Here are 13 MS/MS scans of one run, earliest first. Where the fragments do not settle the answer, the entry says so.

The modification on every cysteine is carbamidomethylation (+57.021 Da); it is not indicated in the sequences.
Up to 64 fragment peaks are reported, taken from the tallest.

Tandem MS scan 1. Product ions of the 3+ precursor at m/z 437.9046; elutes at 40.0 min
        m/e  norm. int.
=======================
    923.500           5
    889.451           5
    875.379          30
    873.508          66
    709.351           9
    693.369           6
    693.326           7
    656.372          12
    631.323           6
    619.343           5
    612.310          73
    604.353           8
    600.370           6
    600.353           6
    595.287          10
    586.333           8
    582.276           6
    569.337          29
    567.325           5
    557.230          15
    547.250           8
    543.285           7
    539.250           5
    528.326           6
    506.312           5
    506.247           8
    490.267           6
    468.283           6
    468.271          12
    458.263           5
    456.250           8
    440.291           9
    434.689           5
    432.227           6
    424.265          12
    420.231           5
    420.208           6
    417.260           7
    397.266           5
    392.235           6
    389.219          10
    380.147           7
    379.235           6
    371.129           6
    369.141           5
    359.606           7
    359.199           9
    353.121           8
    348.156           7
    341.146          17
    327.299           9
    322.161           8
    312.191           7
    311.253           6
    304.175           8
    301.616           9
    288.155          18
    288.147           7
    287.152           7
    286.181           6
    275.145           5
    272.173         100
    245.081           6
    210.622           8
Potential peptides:
  YKPLTPPQDPR - probable
Formula: C60H94N16O17
Monoisotopic mass: 1310.6983 Da
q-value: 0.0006
Protein match: CBP3-like protein (cbp3, Q9USK6)
Order not shown by the fragments: Y1-P3, L4-P6, P7-D9, P10-R11
Fragment assignments: 272.173 is y2 | 312.191 is int(PLT) | 341.146 is int(PQD) | 389.219 is b3 | 432.227 is precursor-NH3(3+) | 440.291 is int(KPLT) | 586.333 is b5-NH3 | 595.287 is y5-NH3 | 612.310 is y5 | 923.500 is y8

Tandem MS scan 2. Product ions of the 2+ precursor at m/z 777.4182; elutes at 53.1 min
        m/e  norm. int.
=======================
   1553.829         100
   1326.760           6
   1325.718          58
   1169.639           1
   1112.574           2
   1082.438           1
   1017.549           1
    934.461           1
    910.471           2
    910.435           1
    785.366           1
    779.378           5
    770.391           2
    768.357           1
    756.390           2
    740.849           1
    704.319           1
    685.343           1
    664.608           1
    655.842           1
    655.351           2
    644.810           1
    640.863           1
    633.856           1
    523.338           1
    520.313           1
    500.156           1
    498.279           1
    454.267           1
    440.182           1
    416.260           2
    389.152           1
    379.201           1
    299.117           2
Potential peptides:
  LDPVIGREEEIQR - uncertain
Fragment assignments: 416.260 is y3 | 520.313 is b5-H2O | 523.338 is int(PVIGR) | 785.366 is y6-H2O | 1112.574 is y9-NH3 | 1325.718 is y11 | 1553.829 is precursor

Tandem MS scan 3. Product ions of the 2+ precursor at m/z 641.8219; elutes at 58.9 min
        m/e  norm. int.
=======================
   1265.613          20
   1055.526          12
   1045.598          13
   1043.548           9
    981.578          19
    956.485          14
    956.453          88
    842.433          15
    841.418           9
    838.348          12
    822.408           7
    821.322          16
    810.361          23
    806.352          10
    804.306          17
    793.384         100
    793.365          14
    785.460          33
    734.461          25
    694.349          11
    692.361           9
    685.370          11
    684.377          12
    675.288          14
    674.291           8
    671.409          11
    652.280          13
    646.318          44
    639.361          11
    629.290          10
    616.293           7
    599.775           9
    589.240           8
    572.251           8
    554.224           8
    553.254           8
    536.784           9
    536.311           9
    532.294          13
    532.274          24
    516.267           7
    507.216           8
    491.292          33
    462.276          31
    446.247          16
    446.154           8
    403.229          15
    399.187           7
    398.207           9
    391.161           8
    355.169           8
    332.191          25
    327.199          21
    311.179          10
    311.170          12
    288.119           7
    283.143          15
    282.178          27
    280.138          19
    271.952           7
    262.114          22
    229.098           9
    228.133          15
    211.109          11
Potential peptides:
  LNVYFNEAAGGK - secure
Formula: C58H87N15O18
Monoisotopic mass: 1281.6354 Da
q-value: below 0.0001
Protein match: Tubulin beta chain (nda3, P05219)
Order not shown by the fragments: L1-N2, A9-K12
Fragment assignments: 211.109 is b2-NH3 | 228.133 is b2 | 327.199 is b3 | 332.191 is y4 | 391.161 is int(FNE) | 403.229 is y5 | 532.274 is y6 | 554.224 is int(YFNE) | 629.290 is y7-NH3 | 646.318 is y7 | 793.384 is y8 | 956.453 is y9 | 1055.526 is y10

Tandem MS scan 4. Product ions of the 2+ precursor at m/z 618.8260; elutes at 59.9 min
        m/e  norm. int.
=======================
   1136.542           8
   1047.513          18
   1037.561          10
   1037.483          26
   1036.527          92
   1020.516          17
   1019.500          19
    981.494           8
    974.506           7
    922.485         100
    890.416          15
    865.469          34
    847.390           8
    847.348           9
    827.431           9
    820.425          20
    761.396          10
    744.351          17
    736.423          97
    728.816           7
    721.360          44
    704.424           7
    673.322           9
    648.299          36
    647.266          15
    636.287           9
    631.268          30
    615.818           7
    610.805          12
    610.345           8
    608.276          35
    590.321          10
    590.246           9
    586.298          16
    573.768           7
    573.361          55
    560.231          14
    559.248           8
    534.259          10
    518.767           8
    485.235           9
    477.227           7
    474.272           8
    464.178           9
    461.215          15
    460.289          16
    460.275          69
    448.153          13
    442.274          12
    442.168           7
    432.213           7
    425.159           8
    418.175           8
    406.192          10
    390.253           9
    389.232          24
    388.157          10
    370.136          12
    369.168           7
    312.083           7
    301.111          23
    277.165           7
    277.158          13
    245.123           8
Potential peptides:
  SLNGEYIALEK - secure
Formula: C55H89N13O19
Monoisotopic mass: 1235.6398 Da
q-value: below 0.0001
Protein match: Long-chain-fatty-acid--CoA ligase 2 (lcf2, Q9P7D7)
Order not shown by the fragments: S1-L2, A8-K11
Fragment assignments: 301.111 is int(NGE) | 460.275 is y4 | 464.178 is int(NGEY) | 518.767 is y9(2+) | 573.361 is y5 | 647.266 is b6-NH3 | 736.423 is y6 | 865.469 is y7 | 922.485 is y8 | 1019.500 is y9-NH3 | 1036.527 is y9

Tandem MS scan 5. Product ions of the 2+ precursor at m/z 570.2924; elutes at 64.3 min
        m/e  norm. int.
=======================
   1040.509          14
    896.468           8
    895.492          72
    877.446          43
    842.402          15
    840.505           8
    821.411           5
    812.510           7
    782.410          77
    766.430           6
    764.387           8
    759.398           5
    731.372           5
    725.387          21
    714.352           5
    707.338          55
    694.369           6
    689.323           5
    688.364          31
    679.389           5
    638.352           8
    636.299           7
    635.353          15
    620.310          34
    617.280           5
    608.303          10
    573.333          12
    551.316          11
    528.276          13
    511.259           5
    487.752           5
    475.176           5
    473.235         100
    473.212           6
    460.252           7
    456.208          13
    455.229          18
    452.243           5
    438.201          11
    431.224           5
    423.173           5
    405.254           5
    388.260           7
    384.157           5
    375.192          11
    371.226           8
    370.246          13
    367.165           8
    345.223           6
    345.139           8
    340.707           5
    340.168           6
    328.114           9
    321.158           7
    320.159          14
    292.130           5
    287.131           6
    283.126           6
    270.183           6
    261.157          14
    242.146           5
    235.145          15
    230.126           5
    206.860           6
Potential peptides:
  VYGISFPDNK - secure
Formula: C53H78N12O16
Monoisotopic mass: 1138.5659 Da
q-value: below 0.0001
Protein match: Threonine--tRNA ligase, cytoplasmic (ths1, P87144)
Order not shown by the fragments: N9-K10
Fragment assignments: 235.145 is a2 | 261.157 is y2 | 320.159 is b3 | 455.229 is y4-H2O | 456.208 is y4-NH3 | 473.235 is y4 | 620.310 is y5 | 689.323 is y6-H2O | 707.338 is y6 | 764.387 is b7 | 877.446 is y8 | 1040.509 is y9

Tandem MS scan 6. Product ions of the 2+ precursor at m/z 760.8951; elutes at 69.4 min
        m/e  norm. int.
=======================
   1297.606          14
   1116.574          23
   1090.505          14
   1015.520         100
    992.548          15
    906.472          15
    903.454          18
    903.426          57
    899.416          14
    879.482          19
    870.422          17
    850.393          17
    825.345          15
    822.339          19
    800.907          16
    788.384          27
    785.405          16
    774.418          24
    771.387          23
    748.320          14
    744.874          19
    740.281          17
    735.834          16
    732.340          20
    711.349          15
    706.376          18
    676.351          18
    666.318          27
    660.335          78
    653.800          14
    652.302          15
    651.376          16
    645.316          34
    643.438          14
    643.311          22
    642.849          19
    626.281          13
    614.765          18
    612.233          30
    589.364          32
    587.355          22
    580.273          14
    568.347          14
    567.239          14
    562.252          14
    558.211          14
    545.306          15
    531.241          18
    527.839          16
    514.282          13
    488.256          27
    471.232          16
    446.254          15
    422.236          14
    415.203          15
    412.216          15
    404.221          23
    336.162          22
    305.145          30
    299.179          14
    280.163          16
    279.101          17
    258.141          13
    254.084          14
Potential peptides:
  GLSFTLNQDEAVAR - probable
Formula: C65H105N19O23
Monoisotopic mass: 1519.7631 Da
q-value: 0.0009
Protein match: Heat shock protein homolog pss1 (pss1, O59838)
Order not shown by the fragments: G1-S3, L6-N7, E10-R14
Fragment assignments: 258.141 is b3 | 488.256 is b5-H2O | 545.306 is y5 | 643.311 is y6-NH3 | 660.335 is y6 | 788.384 is y7 | 1015.520 is y9 | 1116.574 is y10

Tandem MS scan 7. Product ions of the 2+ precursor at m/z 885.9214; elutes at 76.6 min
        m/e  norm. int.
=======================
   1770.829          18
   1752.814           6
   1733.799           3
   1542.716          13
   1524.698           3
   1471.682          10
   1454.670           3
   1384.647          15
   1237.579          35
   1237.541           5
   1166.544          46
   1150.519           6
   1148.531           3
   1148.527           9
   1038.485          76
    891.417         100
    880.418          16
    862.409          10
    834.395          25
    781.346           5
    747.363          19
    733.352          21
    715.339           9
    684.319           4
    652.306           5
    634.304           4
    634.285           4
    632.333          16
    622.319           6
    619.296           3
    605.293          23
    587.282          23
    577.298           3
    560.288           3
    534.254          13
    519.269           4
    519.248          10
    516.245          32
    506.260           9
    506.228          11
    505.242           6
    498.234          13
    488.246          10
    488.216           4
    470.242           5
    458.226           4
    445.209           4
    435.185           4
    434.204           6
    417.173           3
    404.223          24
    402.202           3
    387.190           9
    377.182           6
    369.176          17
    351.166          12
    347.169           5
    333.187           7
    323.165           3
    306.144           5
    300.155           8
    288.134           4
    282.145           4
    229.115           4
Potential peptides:
  EVASFAQFGSDLDAGTR - secure
Formula: C76H115N21O28
Monoisotopic mass: 1769.8220 Da
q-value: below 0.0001
Protein match: ATP synthase subunit alpha, mitochondrial (atp1, P24487)
Order not shown by the fragments: E1-V2, G15-R17
Fragment assignments: 229.115 is b2 | 282.145 is b3-H2O | 288.134 is int(ASF-H2O) | 300.155 is b3 | 306.144 is int(ASF) | 333.187 is y3 | 347.169 is int(FAQ) | 369.176 is b4-H2O | 377.182 is int(ASFA) | 387.190 is b4 | 404.223 is y4 | 434.204 is int(SFAQ) | 506.260 is a5 | 516.245 is b5-H2O | 519.248 is y5 | 534.254 is b5 | 577.298 is a6 | 587.282 is b6-H2O | 605.293 is b6 | 619.296 is y12(2+) | 632.333 is y6 | 684.319 is y13-NH3(2+) | 715.339 is b7-H2O | 733.352 is b7 | 747.363 is y7 | 834.395 is y8 | 862.409 is b8-H2O | 880.418 is b8 | 891.417 is y9 | 1038.485 is y10 | 1148.531 is y11-H2O | 1166.544 is y11 | 1237.579 is y12 | 1384.647 is y13 | 1471.682 is y14 | 1524.698 is y15-H2O | 1542.716 is y15 | 1770.829 is precursor

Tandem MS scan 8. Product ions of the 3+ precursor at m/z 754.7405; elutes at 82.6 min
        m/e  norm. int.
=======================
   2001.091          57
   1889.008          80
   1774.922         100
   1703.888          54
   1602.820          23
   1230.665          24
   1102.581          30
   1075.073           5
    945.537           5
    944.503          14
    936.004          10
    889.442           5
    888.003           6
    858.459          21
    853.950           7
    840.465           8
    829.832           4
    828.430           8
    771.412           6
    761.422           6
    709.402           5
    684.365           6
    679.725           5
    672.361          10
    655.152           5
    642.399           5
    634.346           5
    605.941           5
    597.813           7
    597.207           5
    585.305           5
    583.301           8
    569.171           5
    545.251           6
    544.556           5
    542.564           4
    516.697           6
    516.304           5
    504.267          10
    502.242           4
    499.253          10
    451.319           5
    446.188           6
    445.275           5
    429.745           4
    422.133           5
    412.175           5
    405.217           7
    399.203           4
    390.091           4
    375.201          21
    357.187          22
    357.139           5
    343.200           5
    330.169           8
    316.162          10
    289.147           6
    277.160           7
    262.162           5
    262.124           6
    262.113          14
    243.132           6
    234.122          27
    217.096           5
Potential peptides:
  NFIIATGSEVKPFPGVTIDEK - probable
Formula: C104H164N24O32
Monoisotopic mass: 2261.1943 Da
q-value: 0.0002
Protein match: Dihydrolipoyl dehydrogenase, mitochondrial (dld1, O00087)
Order not shown by the fragments: N1-F2, G7-V10, P12-F13, P14-T17, I18-K21
Fragment assignments: 234.122 is a2 | 262.124 is b2 | 343.200 is int(IATG) | 357.187 is b3-H2O | 375.201 is b3 | 399.203 is int(PFPG) | 504.267 is y4 | 771.412 is b15-NH3(2+) | 858.459 is y8 | 936.004 is y18-NH3(2+) | 944.503 is y18(2+) | 1102.581 is y10 | 1230.665 is y11 | 1602.820 is y15 | 1703.888 is y16 | 1774.922 is y17 | 2001.091 is y19

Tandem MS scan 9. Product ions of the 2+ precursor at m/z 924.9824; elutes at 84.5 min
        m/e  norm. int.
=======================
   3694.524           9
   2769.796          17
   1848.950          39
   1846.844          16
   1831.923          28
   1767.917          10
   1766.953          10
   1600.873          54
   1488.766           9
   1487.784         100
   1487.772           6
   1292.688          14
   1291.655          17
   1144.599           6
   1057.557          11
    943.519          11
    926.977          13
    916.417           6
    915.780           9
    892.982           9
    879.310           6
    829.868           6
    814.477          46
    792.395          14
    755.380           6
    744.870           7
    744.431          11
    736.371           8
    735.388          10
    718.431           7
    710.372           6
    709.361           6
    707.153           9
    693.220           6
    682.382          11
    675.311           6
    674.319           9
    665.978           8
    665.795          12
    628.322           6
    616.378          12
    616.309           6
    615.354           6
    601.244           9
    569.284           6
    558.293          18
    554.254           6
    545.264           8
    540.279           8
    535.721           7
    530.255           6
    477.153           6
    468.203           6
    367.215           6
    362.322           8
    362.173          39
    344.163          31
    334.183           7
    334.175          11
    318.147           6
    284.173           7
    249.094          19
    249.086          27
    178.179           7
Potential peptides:
  M(+15.99)TLPVSFNEPTSLLQR - probable
Formula: C81H133N21O26S
Monoisotopic mass: 1847.9451 Da
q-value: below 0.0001
Protein match: Oxysterol-binding protein homolog C2F12.05c (SPBC2F12.05c, O14340)
Order not shown by the fragments: M1-T2, P4-V5, S6-F7, P10-T11, S12-R16
Fragment assignments: 249.094 is b2 | 334.175 is int(VSF) | 334.183 is a3 | 344.163 is b3-H2O | 362.173 is b3 | 540.279 is b5-H2O | 558.293 is b5 | 616.378 is y5 | 735.388 is y13-H2O(2+) | 792.395 is b7 | 814.477 is y7 | 892.982 is precursor-CH4SO(2+) | 943.519 is y8 | 1057.557 is y9 | 1291.655 is y11 | 1487.784 is y13 | 1600.873 is y14 | 1848.950 is precursor

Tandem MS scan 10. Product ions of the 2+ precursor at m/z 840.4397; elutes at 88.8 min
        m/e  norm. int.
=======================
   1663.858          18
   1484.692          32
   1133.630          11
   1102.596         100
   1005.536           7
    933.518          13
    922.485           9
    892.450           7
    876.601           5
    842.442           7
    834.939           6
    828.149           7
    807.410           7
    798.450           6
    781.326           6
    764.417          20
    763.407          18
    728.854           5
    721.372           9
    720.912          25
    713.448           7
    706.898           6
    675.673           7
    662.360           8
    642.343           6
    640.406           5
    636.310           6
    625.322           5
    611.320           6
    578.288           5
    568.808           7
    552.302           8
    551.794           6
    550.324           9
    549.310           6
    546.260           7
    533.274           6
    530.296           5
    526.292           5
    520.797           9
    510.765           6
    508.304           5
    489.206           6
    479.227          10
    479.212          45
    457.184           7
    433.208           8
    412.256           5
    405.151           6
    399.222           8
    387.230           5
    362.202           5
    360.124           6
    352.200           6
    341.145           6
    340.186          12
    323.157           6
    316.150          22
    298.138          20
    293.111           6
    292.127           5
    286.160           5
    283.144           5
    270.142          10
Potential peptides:
  VSEYVPEIVDFVQR - probable
Formula: C77H118N18O24
Monoisotopic mass: 1678.8566 Da
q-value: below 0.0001
Protein match: Probable cysteine--tRNA ligase (SPAC29E6.06c, Q09860)
Order not shown by the fragments: V1-E3, E7-I8, V9-D10, F11-R14
Fragment assignments: 298.138 is b3-H2O | 316.150 is b3 | 340.186 is int(PEI) | 479.212 is b4 | 549.310 is y4 | 551.794 is y9(2+) | 578.288 is b5 | 763.407 is y6 | 1005.536 is y8 | 1102.596 is y9

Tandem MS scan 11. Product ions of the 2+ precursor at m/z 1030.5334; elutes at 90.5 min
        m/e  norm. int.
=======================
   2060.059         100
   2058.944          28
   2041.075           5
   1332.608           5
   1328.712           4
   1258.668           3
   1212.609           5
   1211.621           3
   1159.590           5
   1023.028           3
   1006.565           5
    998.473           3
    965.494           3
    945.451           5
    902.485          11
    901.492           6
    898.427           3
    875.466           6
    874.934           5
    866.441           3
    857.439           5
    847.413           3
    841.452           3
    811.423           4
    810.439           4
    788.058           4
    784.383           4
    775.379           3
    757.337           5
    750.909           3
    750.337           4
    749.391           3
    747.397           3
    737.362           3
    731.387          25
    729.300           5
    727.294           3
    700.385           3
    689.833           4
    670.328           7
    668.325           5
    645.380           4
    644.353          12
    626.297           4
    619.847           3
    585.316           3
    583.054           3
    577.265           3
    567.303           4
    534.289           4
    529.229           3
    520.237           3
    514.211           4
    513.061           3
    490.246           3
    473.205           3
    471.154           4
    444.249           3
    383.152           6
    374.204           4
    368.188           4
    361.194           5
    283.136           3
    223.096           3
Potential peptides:
  GVGVFGNTAQDIGLSPSVWR - probable
Formula: C92H142N26O28
Monoisotopic mass: 2059.0487 Da
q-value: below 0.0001
Protein match: Probable methionine--tRNA ligase, cytoplasmic (rar1, Q9UUF2)
Order not shown by the fragments: G1-T8, A9-I12, G13-L14, P16-V18, W19-R20
Fragment assignments: 361.194 is y2 | 644.353 is y5 | 731.387 is y6 | 901.492 is y8 | 1159.590 is b12 | 1328.712 is y12 | 2060.059 is precursor

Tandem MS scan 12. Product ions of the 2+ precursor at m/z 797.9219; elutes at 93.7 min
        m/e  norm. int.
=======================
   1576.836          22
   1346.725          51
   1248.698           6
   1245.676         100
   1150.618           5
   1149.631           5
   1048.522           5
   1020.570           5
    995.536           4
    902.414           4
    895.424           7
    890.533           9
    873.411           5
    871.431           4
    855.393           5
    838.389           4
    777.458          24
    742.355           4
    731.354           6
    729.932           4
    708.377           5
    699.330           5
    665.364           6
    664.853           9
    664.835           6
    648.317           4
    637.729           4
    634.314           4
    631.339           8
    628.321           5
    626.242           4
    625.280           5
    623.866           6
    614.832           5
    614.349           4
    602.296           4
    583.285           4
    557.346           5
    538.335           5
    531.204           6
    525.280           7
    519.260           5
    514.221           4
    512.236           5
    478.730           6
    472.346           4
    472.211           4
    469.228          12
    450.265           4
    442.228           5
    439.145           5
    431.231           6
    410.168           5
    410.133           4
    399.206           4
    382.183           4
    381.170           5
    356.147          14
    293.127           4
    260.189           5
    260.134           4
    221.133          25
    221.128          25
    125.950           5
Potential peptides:
  TFTPEEISSMVLLK - probable
Formula: C72H119N15O23S
Monoisotopic mass: 1593.8324 Da
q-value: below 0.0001
Protein match: Probable heat shock protein ssa1 (ssa1, Q10265)
Order not shown by the fragments: T1-F2, P4-E6, S8-M10, V11-K14
Fragment assignments: 221.128 is a2 | 356.147 is int(PEE) | 431.231 is int(SMVL) | 469.228 is int(PEEI) | 472.346 is y4 | 614.832 is y11-NH3(2+) | 664.853 is y12-H2O(2+) | 665.364 is y12-NH3(2+) | 777.458 is y7 | 890.533 is y8 | 1245.676 is y11 | 1346.725 is y12

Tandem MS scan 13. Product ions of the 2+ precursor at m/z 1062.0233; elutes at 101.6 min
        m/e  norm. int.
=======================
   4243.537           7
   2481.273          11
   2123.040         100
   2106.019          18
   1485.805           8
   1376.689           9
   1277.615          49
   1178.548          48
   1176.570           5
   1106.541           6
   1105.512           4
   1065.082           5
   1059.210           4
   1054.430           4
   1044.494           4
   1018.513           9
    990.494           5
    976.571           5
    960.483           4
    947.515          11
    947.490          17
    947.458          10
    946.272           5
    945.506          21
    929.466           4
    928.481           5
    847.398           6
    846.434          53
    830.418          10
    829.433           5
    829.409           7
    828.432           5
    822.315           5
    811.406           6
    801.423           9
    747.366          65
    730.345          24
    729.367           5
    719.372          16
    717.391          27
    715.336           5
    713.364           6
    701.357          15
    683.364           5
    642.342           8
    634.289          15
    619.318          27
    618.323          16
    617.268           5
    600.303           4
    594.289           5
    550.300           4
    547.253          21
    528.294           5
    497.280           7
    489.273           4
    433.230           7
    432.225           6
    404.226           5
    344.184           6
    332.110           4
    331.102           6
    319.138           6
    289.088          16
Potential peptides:
  GFNIDSLVVCATEVENLSR - secure
Formula: C90H147N25O32S
Monoisotopic mass: 2122.0365 Da
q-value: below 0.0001
Protein match: Probable acetolactate synthase small subunit (SPBC14C8.04, O60086)
Order not shown by the fragments: G1-N3, N16-R19
Fragment assignments: 319.138 is b3 | 432.225 is b4 | 489.273 is y4 | 547.253 is b5 | 600.303 is y5-H2O | 617.268 is b6-NH3 | 618.323 is y5 | 634.289 is b6 | 717.391 is y6 | 719.372 is a7 | 729.367 is b7-H2O | 730.345 is b7-NH3 | 747.366 is b7 | 828.432 is b8-H2O | 829.409 is b8-NH3 | 829.433 is b8-H2O M+1 | 846.434 is b8 | 928.481 is b9-NH3 | 929.466 is y8-H2O | 945.506 is b9 | 947.490 is y8 | 1018.513 is y9 | 1176.570 is b11 | 1178.548 is y10 | 1277.615 is b12 | 1376.689 is y12 | 2123.040 is precursor

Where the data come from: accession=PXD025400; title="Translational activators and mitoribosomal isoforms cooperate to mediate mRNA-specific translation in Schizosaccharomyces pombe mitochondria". Sampled organism(s): Schizosaccharomyces pombe 927. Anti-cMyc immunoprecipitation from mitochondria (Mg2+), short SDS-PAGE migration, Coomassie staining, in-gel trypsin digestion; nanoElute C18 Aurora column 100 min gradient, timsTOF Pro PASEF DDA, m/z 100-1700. Recorded for this sample: material: mitochondria; extract: anti-cMyc immunoprecipitate. Cleavage enzyme: trypsin. The instrument used was timsTOF Pro.